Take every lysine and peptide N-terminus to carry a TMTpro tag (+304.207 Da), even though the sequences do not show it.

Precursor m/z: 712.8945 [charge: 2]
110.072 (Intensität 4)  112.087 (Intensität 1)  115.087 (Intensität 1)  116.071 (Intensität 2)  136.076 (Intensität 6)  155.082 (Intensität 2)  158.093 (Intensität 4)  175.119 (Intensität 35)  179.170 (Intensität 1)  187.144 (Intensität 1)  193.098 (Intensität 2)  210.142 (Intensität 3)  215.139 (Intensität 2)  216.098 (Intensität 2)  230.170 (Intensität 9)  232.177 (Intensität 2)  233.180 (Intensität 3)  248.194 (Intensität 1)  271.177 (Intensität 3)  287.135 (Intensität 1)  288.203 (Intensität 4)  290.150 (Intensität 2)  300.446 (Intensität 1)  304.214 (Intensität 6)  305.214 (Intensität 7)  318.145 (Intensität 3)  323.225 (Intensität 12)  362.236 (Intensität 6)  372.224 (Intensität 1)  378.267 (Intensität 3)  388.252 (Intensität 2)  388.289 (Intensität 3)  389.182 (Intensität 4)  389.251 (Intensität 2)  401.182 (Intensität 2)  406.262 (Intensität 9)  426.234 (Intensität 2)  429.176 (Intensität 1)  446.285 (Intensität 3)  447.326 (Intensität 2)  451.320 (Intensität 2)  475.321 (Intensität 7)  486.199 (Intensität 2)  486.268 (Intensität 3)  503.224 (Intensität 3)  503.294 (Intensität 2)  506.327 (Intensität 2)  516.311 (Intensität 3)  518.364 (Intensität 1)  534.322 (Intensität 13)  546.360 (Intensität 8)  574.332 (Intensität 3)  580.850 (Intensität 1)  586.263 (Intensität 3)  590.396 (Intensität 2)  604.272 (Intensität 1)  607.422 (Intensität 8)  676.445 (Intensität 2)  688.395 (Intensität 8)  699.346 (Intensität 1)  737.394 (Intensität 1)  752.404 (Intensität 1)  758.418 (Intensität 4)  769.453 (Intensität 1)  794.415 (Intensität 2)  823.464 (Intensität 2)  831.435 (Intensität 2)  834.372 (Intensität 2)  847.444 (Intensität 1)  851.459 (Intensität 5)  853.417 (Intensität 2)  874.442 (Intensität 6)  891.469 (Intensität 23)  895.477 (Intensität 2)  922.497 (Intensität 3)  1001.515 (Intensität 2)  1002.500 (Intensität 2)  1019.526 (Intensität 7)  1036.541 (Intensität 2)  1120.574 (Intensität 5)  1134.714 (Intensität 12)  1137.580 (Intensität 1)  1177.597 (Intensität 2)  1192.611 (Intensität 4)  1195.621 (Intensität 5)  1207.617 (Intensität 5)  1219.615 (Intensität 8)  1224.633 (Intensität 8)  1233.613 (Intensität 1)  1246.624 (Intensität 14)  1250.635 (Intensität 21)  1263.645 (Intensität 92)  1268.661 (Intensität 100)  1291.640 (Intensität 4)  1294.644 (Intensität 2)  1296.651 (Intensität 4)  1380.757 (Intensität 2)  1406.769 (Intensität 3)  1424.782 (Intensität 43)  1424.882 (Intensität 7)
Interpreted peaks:
175.119: y1 +R
288.203: y2 +L
389.251: y3 +T
503.294: y4 +N
574.332: y5 +A
737.394: y6 +Y
794.415: y7 +G
891.469: y8 +P
1019.526: y9 +Q
406.262: b1 +T
534.322: b2 +Q
688.395: b4 +PG
851.459: b5 +Y
922.497: b6 +A
1036.541: b7 +N
1137.580: b8 +T
158.093: y1-NH3
271.177: y2-NH3
372.224: y3-NH3
486.268: y4-NH3
874.442: y8-NH3
1001.515: y9-H2O
1002.500: y9-NH3
516.311: b2-H2O
378.267: a1
506.327: a2
823.464: a5
1424.782: precursor
287.135: int. ANT
318.145: int. PGY
389.182: int. PGYA
503.224: int. PGYAN
604.272: int. PGYANT
112.087: R-NH3 immonium
136.076: Y immonium
305.214: tag ion
Proposed peptide: TQPGYANTLR
Reliability: near certain, 99%
Precursor error: +0.0 ppm; Matched intensity: 34%; Bond coverage: 9 of 9; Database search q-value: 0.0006; From protein: Solute carrier family 25 member 3 (SLC25A3, Q00325); Residues: 192-201; Precursor neutral mass: 1423.774 Da; Peptide ends: one end was not made by the enzyme; Stretches of unproven order: none

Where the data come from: Sample from Homo sapiens. Enzyme: trypsin. The data come from Q Exactive HF-X. Note that fragments of known charge are reported as if singly charged.